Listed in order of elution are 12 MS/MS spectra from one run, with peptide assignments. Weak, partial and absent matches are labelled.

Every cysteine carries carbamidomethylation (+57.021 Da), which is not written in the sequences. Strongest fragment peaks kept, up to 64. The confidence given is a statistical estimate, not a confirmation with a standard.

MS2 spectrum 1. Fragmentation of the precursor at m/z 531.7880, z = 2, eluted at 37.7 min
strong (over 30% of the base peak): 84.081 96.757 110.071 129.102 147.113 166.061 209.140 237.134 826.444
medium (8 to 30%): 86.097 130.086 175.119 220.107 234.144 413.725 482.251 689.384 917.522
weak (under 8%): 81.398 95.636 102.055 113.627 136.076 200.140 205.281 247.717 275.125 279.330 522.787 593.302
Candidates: unassigned

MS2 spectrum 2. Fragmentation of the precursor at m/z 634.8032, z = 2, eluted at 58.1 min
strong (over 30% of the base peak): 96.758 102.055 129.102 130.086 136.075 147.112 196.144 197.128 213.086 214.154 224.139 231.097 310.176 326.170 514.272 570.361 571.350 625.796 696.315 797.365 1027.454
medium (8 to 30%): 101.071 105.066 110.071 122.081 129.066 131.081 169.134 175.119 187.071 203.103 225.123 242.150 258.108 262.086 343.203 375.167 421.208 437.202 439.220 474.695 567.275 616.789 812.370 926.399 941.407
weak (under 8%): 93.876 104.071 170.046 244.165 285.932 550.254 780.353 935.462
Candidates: unknown

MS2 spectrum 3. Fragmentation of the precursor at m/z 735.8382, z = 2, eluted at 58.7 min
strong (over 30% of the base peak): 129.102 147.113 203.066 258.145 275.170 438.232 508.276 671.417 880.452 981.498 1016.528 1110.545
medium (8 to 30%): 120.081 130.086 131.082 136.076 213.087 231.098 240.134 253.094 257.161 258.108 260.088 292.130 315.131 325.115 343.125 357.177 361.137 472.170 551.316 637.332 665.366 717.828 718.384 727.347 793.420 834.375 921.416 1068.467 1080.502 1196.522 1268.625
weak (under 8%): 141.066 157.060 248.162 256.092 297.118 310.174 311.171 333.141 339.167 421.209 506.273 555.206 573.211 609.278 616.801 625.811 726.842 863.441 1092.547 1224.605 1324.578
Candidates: unknown

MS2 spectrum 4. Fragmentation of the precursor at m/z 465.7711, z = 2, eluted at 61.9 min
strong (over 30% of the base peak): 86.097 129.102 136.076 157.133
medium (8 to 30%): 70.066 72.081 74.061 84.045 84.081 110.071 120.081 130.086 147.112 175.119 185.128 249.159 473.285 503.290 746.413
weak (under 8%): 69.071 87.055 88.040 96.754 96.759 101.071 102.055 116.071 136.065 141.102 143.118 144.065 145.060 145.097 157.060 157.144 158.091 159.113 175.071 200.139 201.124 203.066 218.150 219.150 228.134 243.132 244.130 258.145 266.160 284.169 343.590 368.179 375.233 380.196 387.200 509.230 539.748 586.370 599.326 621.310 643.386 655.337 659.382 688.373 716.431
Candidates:
1) AISGVQTVR (possible)
Fragment ions: 175.119 (y1), 375.233 (y3), 503.290 (y4), 659.382 (y6), 746.413 (y7), 185.128 (b2), 158.091 (y1-NH3), 157.133 (a2), 145.060 (int(SG)), 200.139 (int(VQ-CO)), 201.124 (int(IS)), 228.134 (int(VQ)), 244.130 (int(SGV)), 258.145 (int(ISG)), 72.081 (imm(V)), 74.061 (imm(T)), 84.045 (imm(Q-NH3)), 86.097 (imm(L/I)), 101.071 (imm(Q))

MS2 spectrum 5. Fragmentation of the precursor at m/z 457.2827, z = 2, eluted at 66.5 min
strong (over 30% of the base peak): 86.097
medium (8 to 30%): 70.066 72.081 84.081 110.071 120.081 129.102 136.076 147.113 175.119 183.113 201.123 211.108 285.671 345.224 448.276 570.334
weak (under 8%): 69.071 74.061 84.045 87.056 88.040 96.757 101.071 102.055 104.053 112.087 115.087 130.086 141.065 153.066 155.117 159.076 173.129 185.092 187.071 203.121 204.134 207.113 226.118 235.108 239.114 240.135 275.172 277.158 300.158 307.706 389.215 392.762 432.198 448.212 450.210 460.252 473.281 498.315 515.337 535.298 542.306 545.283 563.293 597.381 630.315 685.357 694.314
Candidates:
1) EGIVALRR (possible)
Fragment ions: 175.119 (y1), 515.337 (y4), 307.706 (y5++), 392.762 (y7++), 187.071 (b2), 300.158 (b3), 498.315 (y4-NH3), 597.381 (y5-NH3), 102.055 (a1), 159.076 (a2), 448.276 (prec-H2O++), 72.081 (imm(V)), 84.045 (imm(E-H2O)), 86.097 (imm(L/I)), 112.087 (imm(R-NH3))
Likely also present: HTGPGILSM(+15.99)ANAGK, 3+, precursor 457.23. Ions: 147.113 (y1), 204.134 (y2), 239.114 (b2), 275.172 (y3), 389.215 (y4), 450.210 (b5), 460.252 (y5), 563.293 (b6), 694.314 (y7)

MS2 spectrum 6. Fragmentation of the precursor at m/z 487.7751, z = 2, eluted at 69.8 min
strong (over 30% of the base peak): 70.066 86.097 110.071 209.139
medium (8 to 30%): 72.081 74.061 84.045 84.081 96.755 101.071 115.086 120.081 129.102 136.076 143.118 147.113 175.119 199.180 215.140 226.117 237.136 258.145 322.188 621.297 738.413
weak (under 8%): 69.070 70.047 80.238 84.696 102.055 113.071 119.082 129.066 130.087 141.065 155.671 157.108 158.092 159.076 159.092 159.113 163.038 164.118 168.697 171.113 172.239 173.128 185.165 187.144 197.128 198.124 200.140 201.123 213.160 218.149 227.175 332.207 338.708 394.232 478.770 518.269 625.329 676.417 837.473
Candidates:
1) HVITFTTR (possible)
Fragment ions: 175.119 (y1), 625.329 (y5), 738.413 (y6), 837.473 (y7), 237.136 (b2), 157.108 (y1-H2O), 158.092 (y1-NH3), 332.207 (b3-H2O), 209.139 (a2), 478.770 (prec-H2O++), 185.165 (int(VI-CO)), 187.144 (int(IT-CO)), 197.128 (int(IT-H2O)), 213.160 (int(VI)), 215.140 (int(IT)), 72.081 (imm(V)), 74.061 (imm(T)), 86.097 (imm(L/I)), 110.071 (imm(H)), 120.081 (imm(F))

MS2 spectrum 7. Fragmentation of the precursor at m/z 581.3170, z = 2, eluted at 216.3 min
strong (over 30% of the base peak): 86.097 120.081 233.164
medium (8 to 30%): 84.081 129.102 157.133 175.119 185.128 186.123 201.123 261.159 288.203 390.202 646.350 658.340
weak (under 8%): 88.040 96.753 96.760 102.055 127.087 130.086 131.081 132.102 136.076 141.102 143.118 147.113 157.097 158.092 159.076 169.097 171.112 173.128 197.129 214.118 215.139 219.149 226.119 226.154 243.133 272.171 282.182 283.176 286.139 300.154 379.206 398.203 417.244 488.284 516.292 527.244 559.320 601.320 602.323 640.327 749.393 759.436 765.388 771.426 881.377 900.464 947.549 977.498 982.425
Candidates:
1) LADLFGQIER (likely)
Fragment ions: 175.119 (y1), 417.244 (y3), 602.323 (y5), 749.393 (y6), 977.498 (y8), 185.128 (b2), 300.154 (b3), 158.092 (y1-NH3), 157.133 (a2), 215.139 (int(IE-CO)), 233.164 (int(LF-CO)), 243.133 (int(IE)), 261.159 (int(LF)), 86.097 (imm(L/I)), 88.040 (imm(D)), 102.055 (imm(E)), 120.081 (imm(F))

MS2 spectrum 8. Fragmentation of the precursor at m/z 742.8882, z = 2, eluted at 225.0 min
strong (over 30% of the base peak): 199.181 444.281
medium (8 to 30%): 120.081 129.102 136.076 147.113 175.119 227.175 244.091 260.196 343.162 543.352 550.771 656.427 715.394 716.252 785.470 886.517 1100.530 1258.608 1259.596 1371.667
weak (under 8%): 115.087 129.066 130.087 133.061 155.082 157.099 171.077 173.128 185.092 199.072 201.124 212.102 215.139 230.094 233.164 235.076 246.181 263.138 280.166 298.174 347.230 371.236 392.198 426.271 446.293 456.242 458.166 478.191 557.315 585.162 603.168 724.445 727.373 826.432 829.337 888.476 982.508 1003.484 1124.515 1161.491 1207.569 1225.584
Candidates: unknown

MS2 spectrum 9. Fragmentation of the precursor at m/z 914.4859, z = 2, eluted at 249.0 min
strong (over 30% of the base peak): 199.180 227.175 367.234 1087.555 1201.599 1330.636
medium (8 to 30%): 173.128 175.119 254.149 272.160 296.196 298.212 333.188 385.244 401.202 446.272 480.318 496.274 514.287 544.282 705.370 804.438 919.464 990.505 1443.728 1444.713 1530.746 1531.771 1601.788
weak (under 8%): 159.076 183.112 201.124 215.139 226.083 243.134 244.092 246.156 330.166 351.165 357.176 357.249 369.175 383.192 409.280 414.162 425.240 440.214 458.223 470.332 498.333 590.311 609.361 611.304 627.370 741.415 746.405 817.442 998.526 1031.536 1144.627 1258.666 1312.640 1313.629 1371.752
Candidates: no peptide assigned

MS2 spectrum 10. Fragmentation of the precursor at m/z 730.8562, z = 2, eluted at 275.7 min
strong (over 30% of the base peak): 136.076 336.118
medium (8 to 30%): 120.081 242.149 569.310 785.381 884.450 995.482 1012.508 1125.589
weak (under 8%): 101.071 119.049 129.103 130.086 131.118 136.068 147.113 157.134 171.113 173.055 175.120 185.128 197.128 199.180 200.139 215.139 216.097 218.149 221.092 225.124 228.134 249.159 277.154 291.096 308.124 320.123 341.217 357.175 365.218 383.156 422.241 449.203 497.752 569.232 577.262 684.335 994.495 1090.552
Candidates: no confident match

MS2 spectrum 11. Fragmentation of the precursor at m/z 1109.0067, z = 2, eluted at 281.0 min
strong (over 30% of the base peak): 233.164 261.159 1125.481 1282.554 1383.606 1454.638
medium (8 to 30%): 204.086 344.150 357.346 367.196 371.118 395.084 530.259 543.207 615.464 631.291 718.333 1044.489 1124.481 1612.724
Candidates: unknown

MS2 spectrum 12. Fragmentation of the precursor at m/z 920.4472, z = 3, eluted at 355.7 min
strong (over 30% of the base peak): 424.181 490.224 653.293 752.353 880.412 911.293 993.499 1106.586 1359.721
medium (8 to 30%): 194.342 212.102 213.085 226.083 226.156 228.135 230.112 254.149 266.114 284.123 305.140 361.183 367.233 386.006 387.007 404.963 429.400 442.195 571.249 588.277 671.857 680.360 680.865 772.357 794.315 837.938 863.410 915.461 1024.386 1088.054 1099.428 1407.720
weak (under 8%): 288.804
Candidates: not identified

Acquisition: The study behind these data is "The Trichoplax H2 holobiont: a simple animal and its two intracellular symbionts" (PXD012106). The material is from Trichoplax sp. H2. Digestion was done with trypsin. MS instrument: Q Exactive | fragmentation: HCD.